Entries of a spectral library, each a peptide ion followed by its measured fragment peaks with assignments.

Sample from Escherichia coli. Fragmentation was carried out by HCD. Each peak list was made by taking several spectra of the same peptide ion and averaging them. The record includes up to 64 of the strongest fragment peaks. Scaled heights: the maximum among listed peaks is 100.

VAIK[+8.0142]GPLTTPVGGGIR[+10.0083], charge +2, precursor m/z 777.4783
90.095 47
100.076 3
101.071 3
102.055 5
110.071 26
120.081 5
127.086 9
129.102 10
136.075 12
136.113 3
137.116 100
143.117 12 a2
145.097 4
147.116 4
155.081 13
155.127 3
157.133 4
167.092 16
169.133 4
171.112 26 b2
173.092 5
175.118 9
181.097 4
183.112 4
183.149 6
185.127 14 y1
185.164 4
187.071 4
187.144 6
195.076 4
197.128 4
211.143 4
212.103 4
213.086 4
215.139 3
250.200 10
268.165 7 internal GPL
273.134 3
288.202 4
300.155 5 internal TTP
305.621 3
419.242 4
469.274 4 y5
477.326 6 b5
613.322 9
635.882 6 y13^2
647.372 8
665.395 23 y7
722.416 3
742.363 4
766.442 11 y8
813.399 4
867.490 16 y9
927.441 4
980.573 4 y10
984.464 15
1077.626 27 y11
1083.534 8
1090.623 7
1116.630 5 y12-H2O
1133.644 4
1134.647 55 y12
1269.597 7
1270.752 8 y13
Probability: 0.99